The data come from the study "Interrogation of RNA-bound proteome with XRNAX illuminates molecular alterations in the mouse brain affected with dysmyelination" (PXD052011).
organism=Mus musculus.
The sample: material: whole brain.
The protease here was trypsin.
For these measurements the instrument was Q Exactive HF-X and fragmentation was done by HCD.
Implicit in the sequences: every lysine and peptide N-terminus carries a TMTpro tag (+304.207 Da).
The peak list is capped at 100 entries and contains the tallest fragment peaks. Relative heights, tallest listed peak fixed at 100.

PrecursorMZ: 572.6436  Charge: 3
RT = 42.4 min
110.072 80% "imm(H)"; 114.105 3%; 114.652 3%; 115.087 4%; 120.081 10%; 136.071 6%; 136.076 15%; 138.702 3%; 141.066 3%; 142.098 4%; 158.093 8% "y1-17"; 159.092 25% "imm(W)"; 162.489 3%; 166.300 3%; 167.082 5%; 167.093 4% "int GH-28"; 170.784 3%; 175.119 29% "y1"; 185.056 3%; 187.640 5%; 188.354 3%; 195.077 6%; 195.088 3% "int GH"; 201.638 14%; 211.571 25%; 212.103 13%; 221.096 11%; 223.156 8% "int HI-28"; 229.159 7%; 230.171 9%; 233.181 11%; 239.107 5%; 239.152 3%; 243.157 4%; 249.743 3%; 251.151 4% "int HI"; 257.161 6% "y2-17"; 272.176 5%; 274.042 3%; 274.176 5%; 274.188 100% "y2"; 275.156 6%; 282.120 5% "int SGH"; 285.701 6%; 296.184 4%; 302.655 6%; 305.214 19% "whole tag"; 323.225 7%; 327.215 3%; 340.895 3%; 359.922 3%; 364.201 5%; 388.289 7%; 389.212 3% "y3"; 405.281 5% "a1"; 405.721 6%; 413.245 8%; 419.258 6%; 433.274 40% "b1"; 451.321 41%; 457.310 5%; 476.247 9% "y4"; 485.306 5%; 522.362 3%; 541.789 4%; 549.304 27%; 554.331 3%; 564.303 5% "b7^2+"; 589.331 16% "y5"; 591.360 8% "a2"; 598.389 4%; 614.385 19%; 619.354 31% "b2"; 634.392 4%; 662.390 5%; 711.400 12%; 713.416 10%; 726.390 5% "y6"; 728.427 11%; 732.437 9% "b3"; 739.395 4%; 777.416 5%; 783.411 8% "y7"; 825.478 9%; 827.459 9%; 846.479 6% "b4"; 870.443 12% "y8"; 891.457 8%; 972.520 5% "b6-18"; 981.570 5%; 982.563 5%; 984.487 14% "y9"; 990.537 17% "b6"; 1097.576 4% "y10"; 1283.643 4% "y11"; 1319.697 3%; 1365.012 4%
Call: QWLNSGHISDVR (99%)
Formula: C69[13C]7H119N21[15N]2O22
Precursor mass error: +0.8 ppm
Protein's organism: Mus musculus
Stretches of unproven order: none